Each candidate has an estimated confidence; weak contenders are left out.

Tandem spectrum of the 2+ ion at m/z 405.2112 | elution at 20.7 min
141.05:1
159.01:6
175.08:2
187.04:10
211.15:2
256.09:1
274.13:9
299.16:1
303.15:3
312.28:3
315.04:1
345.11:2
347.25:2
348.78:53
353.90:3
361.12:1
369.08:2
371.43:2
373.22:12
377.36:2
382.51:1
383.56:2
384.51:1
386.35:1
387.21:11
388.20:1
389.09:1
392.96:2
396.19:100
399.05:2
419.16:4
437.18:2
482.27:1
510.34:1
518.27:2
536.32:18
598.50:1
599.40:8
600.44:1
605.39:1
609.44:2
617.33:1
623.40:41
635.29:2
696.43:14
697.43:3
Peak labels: y1 (175.08) | y3 (373.22) | y4 (536.32) | y5 (623.40) | y5 2+ (312.28) | b2 (187.04) | b6 (635.29) | y5-H2O 2+ (303.15) | b4-H2O (419.16) | a2 (159.01) | b3 or y2 (274.13) | prec-H2O 2+ (396.19)
Candidate peptides: {"DASYVVR": "99%"}
Modifications: none; Backbone bonds with an ion: 4 of 6; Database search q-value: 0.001; Neutral mass: 808.408 Da

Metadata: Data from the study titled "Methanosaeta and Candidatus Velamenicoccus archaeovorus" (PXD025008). Differential ultracentrifugation (10 000 S and 100 S), protein extraction, SDS-PAGE with 10 slices per lane, in-gel trypsin digestion, C18 ZipTip cleanup, Easy-nLC II nano-HPLC with LTQ Orbitrap Velos MS/MS. The sample: run type: fraction series; organism: Methanosaeta and Candidatus Velamenicoccus archaeovorus (enrichment culture); material: cells; medium: methanogenic medium with limonene as carbon source; extract: 10 000 S pellet (10kS cells); fraction: gel slice 01. The sample was digested using trypsin. Measured on LTQ Orbitrap Velos (CID). Fragment m/z values are accurate only to about 0.5.